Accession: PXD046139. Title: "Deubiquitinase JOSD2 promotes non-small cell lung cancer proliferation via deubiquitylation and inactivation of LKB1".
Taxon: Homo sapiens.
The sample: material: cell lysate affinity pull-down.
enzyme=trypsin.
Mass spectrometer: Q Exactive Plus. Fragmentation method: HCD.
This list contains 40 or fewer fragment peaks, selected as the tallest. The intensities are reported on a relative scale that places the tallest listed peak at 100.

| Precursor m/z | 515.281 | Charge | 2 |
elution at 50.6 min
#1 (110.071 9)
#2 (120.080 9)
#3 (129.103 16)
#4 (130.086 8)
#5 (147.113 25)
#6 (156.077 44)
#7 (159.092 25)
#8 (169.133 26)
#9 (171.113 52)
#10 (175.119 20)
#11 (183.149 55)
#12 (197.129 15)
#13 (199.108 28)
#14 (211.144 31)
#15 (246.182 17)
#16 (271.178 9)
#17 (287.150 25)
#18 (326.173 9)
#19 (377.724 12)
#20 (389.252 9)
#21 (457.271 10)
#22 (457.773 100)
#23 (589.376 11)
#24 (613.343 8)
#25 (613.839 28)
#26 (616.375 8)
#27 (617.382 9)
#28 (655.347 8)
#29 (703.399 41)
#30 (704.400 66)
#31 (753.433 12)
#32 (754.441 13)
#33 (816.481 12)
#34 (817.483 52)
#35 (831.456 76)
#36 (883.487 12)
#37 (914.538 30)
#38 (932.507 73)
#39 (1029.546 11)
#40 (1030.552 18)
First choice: PTGATNIEVK
Reliability: 99%
Mods: none
Elemental formula: C44H76N12O16
Theoretical neutral mass: 1028.5502 Da
Bond coverage: 6 of 9
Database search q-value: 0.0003
Source protein: A disintegrin and metalloproteinase with thrombospondin motifs 1 (ADAMTS1, Q9UHI8)
Taxon: Homo sapiens
Precursor neutral mass: 1028.547 Da
Termini: one end was not made by the enzyme
Order not fixed by the main ion series: G3-A4, T5-I7
Ion assignments: 129.10 -> y1-H2O | 130.09 -> y1-NH3 | 147.11 -> y1 | 171.11 -> a2 | 199.11 -> b2 | 246.18 -> y2 | 655.35 -> b7 | 703.40 -> y6 | 831.46 -> y8 | 932.51 -> y9